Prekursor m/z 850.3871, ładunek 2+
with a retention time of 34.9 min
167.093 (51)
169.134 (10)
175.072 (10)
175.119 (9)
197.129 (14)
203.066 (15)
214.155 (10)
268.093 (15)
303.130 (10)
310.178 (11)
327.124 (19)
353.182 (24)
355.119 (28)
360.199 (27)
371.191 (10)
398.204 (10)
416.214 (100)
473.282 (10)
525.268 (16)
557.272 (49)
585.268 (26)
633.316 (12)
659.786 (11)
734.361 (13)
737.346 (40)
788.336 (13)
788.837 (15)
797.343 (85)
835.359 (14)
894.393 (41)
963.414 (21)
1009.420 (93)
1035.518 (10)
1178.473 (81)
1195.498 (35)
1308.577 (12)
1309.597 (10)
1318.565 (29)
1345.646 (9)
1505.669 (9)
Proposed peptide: H[+57.0215]C[+57.0215]FYGLQPDSQYK
Confidence in the match: 0.65
Lower-ranked matches: [+57.0215]-HC[+57.0215]FYGLQPDSQYK (confidence 0.25)
The doubt is over which residue is modified.
Precursor neutral mass: 1698.760 Da
Assigned peaks for the leading candidate:
310.178: y2
525.268: y4
737.346: y6
1035.518: y9
1345.646: y11
1505.669: y12
355.119: b2
835.359: b6
963.414: b7
167.093: a1
327.124: a2

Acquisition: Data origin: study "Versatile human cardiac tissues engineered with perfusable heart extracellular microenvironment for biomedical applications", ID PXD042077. The sample was taken from Sus scrofa domesticus. Conditions of this sample: material: decellularized heart extracellular matrix hydrogel. Enzymatic digestion was performed using trypsin. Instrument = Q Exactive HF; fragmentation = HCD.